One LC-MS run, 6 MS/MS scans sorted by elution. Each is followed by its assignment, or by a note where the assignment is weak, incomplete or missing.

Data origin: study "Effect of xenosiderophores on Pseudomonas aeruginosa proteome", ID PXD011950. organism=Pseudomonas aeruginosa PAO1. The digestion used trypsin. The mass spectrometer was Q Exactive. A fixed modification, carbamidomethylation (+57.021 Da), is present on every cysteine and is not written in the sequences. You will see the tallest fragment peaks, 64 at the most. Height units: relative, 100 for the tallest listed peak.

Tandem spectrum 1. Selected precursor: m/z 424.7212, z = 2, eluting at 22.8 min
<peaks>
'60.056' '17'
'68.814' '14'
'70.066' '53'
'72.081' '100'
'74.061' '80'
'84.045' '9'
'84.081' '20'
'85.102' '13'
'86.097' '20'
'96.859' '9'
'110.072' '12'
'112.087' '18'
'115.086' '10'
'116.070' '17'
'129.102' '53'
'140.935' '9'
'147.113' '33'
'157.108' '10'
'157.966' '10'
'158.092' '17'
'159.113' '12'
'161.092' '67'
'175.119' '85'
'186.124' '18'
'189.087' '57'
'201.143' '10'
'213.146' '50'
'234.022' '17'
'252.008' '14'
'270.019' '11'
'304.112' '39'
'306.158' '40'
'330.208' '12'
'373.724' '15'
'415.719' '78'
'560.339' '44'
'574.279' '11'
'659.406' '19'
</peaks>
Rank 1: unknown

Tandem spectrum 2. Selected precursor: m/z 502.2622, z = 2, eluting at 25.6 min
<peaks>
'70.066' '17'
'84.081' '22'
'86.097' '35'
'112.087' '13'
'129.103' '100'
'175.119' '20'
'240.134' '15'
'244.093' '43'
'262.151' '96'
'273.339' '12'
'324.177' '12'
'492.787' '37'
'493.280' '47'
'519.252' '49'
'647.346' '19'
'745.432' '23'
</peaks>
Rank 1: DGALKAADSR
Estimated probability: 0.95
Molecular formula: C40H70N14O16 | Monoisotopic mass: 1002.5094 Da | Error: +0.4 ppm | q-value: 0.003
Identified fragments: 262.151 = y2+; 519.252 = y5+; 244.093 = b3+; 86.097 = imm(L/I); 84.081 = imm(K-NH3); 175.119 = y1+; 647.346 = y6+; 112.087 = imm(R-NH3); 324.177 = y6++

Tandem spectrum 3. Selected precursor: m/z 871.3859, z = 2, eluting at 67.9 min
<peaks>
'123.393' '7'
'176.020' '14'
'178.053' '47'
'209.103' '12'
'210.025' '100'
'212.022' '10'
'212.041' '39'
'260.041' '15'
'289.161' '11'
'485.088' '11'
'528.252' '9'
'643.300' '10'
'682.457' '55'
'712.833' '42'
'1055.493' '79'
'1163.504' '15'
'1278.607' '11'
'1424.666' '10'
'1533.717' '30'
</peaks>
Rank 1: GMEPTGNPSIDAMHER
Estimated probability: 0.60
Identified fragments: 1055.493 = y9+; 712.833 = y13++; 1424.666 = y13+; 643.300 = y5+; 528.252 = y9++

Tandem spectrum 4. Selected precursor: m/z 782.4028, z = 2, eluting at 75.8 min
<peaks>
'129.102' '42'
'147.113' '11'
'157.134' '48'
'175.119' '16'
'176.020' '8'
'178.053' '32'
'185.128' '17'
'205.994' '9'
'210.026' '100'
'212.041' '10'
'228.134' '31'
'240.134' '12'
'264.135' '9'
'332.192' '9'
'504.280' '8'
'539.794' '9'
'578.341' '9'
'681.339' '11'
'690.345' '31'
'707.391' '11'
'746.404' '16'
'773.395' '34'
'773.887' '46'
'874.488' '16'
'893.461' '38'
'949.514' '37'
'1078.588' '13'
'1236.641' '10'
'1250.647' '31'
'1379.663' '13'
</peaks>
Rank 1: no reliable match

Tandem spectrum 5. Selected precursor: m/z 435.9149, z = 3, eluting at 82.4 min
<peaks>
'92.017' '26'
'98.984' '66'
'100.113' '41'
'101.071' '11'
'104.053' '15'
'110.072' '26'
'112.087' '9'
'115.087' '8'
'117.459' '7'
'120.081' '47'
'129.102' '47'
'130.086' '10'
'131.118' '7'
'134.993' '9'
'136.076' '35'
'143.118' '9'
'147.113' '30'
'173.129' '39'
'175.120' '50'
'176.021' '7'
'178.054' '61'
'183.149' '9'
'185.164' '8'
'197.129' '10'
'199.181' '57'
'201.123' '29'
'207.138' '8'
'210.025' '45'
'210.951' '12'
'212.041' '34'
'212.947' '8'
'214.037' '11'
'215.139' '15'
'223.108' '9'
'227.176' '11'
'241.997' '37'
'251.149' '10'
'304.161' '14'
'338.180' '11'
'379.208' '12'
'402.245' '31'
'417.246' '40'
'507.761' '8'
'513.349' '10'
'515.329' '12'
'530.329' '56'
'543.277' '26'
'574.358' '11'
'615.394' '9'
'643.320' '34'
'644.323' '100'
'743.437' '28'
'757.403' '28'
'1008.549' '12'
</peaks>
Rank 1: MDKTVTVLIER via the M+1 peak
Estimated probability: 0.75
Identified fragments: 530.329 = y4+; 175.120 = y1+; 417.246 = y3+; 757.403 = b7-H2O+; 104.053 = imm(M); 304.161 = y2+; 112.087 = imm(R-NH3)

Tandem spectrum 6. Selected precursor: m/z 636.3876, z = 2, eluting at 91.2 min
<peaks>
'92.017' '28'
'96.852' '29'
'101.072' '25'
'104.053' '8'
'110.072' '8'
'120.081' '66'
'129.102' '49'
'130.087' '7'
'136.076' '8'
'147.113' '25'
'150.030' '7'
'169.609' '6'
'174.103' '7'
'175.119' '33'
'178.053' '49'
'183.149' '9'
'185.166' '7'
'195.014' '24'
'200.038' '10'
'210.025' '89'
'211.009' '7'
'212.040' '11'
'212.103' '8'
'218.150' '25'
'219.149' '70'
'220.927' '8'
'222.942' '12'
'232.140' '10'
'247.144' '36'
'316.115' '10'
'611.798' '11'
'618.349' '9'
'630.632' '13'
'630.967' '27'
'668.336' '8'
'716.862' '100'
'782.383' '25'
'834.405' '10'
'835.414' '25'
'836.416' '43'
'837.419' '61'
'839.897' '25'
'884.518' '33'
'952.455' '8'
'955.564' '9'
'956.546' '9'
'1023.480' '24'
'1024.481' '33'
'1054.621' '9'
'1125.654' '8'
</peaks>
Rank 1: RLITVVSDAVAK
Estimated probability: 0.70
Identified fragments: 129.102 = y1-H2O+; 884.518 = b8+; 218.150 = y2+; 147.113 = y1+; 1054.621 = b10+; 955.564 = b9+; 1125.654 = b11+; 130.087 = y1-NH3+